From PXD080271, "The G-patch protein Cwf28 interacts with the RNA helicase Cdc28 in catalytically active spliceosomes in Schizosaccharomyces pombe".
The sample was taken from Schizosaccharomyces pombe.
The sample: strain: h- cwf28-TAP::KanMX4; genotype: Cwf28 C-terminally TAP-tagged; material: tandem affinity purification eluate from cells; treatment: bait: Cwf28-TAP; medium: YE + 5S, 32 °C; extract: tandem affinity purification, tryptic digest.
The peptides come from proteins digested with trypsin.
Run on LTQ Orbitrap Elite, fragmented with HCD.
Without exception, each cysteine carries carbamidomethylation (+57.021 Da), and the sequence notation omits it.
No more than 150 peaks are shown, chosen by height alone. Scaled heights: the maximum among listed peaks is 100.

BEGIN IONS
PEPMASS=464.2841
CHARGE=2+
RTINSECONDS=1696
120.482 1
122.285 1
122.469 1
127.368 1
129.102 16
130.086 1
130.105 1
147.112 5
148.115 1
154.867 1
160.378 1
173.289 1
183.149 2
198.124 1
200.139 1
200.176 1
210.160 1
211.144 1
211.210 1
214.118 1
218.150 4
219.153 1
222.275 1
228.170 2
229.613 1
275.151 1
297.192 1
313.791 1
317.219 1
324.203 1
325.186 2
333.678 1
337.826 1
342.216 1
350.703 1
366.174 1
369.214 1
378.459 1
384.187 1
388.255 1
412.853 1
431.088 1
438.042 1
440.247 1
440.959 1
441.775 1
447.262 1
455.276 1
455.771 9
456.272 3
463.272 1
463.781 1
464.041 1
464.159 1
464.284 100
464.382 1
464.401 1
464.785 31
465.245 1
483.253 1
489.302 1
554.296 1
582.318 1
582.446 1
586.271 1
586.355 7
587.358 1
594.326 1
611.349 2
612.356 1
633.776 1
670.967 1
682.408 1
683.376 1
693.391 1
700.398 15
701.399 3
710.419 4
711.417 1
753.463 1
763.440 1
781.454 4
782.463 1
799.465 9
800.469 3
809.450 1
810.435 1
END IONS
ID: KVNPTAVAK
Confidence in the match: high, 99%
Elemental formula: C41H74N12O12 | Monoisotopic mass: 926.5549 Da | Error: -1.4 ppm | Intensity explained: 94% | Protein match: Small ribosomal subunit protein eS26B (rps2602, Q9UTG4) | Protein positions: 109-117 | Species: Schizosaccharomyces pombe | Measured neutral mass: 926.554 Da | Residues the ladder does not order: none
Peak assignments:
mz,ion
129.102,y1-H2O+
130.086,y1-NH3+
130.105,y1-H2O+ isotope
147.112,y1+
148.115,y1+ isotope
200.139,y2-H2O+
200.176,a2+
210.160,b2-H2O+
211.144,b2-NH3+
214.118,VN internal
218.150,y2+
219.153,y2+ isotope
228.170,b2+
317.219,y3+
324.203,b3-H2O+
325.186,b3-NH3+
342.216,b3+
350.703,y7++
369.214,PTAV internal
384.187,NPTA internal
388.255,y4+
440.247,PTAVA internal
455.276,prec-H2O++
455.771,prec-NH3++
456.272,prec-NH3++ isotope
464.284,prec++
464.785,prec++ isotope
489.302,y5+
586.355,y6+
587.358,y6+ isotope
594.326,b6-NH3+
611.349,b6+
612.356,b6+ isotope
683.376,y7-NH3+
693.391,b7-NH3+
700.398,y7+
701.399,y7+ isotope
710.419,b7+
711.417,b7+ isotope
753.463,a8+
763.440,b8-H2O+
781.454,b8+
782.463,b8+ isotope
799.465,y8+
800.469,y8+ isotope